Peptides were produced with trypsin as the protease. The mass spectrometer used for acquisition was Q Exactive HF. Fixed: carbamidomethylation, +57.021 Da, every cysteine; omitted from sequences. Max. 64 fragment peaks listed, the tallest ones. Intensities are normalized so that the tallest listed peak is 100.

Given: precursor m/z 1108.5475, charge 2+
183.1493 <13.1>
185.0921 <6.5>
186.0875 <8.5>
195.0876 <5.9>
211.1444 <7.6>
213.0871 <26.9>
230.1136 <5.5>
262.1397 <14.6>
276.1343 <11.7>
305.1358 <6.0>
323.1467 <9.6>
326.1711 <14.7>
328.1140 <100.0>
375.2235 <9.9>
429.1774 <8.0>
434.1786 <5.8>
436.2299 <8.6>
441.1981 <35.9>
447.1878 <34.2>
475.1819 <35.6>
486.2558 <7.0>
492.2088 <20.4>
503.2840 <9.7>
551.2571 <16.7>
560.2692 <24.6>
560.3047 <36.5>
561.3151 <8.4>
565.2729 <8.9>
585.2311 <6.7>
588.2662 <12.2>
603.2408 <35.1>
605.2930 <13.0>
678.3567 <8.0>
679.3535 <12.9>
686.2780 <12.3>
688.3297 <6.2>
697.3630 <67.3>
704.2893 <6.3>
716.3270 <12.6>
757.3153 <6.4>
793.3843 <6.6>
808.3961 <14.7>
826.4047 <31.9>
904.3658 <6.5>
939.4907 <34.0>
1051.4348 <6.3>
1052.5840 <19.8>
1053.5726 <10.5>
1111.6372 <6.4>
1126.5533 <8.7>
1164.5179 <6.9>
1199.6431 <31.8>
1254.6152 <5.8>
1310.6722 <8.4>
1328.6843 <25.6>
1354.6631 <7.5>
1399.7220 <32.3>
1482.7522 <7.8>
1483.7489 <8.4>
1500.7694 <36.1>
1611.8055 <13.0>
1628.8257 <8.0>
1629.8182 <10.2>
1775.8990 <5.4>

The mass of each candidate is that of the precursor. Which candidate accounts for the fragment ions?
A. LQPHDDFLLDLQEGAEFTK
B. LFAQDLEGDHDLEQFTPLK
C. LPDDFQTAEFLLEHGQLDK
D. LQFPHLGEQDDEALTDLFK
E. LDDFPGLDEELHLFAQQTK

It's C: LPDDFQTAEFLLEHGQLDK.

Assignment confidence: 0.99
Ion assignments:
- 262.1397: y2
- 375.2235: y3
- 503.2840: y4
- 560.3047: y5
- 697.3630: y6
- 826.4047: y7
- 939.4907: y8
- 1199.6431: y10
- 1328.6843: y11
- 1399.7220: y12
- 1500.7694: y13
- 1628.8257: y14
- 1775.8990: y15
- 211.1444: b2
- 326.1711: b3
- 441.1981: b4
- 588.2662: b5
- 716.3270: b6
- 1164.5179: b10
- 486.2558: y4-NH3
- 679.3535: y6-H2O
- 808.3961: y7-H2O
- 1310.6722: y11-H2O
- 1482.7522: y13-H2O
- 1483.7489: y13-NH3
- 1611.8055: y14-NH3
- 183.1493: a2
- 560.2692: a5
- 688.3297: a6
- 185.0921: internal PD-CO
- 186.0875: internal GQ
- 195.0876: internal HG
- 213.0871: internal PD
- 230.1136: internal QT
- 276.1343: internal FQ
- 323.1467: internal HGQ
- 328.1140: internal PDD
- 436.2299: internal HGQL
- 475.1819: internal PDDF
- 492.2088: internal DFQT
- 603.2408: internal PDDFQ
- 704.2893: internal PDDFQT
- 1629.8182: y14+i